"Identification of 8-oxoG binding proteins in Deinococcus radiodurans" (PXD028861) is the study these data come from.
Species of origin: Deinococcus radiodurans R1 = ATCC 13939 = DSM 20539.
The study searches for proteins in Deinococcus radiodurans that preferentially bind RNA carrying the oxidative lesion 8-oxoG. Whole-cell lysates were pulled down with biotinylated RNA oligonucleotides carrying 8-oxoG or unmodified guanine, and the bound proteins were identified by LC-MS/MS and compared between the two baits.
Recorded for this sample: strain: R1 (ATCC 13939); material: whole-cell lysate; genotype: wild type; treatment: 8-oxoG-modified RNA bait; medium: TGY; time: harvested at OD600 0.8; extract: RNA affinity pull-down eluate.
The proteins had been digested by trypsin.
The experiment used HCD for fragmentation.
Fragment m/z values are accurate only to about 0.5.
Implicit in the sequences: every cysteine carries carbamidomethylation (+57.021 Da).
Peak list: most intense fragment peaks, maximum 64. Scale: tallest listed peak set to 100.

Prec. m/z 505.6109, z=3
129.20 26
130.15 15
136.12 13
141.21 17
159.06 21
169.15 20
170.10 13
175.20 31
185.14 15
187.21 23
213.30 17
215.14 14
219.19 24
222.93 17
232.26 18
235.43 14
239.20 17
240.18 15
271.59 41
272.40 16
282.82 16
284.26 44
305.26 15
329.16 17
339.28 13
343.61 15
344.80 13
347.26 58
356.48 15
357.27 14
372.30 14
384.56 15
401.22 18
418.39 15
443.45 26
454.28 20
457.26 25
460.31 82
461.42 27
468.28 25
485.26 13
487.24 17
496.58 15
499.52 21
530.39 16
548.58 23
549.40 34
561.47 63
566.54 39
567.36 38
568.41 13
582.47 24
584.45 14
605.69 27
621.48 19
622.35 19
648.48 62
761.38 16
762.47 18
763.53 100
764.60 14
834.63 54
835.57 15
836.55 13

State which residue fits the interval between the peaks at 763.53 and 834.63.
The separation is 71.10, consistent with alanine (A) at residue mass 71.04.

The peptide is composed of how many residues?
It has 14 residues.

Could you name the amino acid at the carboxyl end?
Arginine, i.e. R.

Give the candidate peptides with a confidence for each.
QKIDVPADSTITAR
Certainty: near certain

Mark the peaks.
129.20 [b2(2+)], 175.20 [y1], 347.26 [y3], 460.31 [y4], 461.42 [y4 isotope], 561.47 [y5], 584.45 [b5], 648.48 [y6], 763.53 [y7], 764.60 [y7 isotope], 834.63 [y8], 835.57 [y8 isotope]

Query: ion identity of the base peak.
m/z 763.53 represents y7, namely the last 7 residues (DSTITAR), charge 1+.